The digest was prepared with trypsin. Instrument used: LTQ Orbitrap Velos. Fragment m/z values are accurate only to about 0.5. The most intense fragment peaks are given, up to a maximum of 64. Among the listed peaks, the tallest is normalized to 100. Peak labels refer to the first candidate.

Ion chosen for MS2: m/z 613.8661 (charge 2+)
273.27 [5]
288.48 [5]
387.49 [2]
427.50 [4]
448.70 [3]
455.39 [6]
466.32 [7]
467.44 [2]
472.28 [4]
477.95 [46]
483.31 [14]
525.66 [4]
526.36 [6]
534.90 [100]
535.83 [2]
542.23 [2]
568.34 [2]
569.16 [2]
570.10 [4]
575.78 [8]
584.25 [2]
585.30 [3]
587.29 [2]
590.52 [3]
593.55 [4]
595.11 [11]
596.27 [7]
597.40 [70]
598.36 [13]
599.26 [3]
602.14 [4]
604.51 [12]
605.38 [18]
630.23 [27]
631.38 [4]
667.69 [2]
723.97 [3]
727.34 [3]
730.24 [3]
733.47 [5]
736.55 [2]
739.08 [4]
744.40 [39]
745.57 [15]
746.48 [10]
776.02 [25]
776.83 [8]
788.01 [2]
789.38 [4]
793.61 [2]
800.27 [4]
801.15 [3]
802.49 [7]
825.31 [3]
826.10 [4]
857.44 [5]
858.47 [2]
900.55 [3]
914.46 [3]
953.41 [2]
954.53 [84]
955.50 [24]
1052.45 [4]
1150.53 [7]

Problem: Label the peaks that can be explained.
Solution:
y8++ 477.95
b5 or y4-NH3 483.31
y9++ 534.90
y5 597.40
y5 M+1 598.36
prec-H2O++ 604.51
b6 630.23
b6 M+1 631.38
y6 744.40
y6 M+1 745.57
y7 857.44
y7 M+1 858.47
b9 953.41
y8 954.53
y8 M+1 955.50
b10 1052.45

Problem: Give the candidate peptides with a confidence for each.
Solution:
1. SANPLFPILVR - high, 99%

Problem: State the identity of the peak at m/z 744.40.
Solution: The peak at m/z 744.40 is y6: the last 6 residues (FPILVR), charge 1+.

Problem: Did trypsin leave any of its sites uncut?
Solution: Zero missed sites.

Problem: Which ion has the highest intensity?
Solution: m/z: 534.90 | Ion: y9++ | Description: the last 9 residues (NPLFPILVR), charge 2+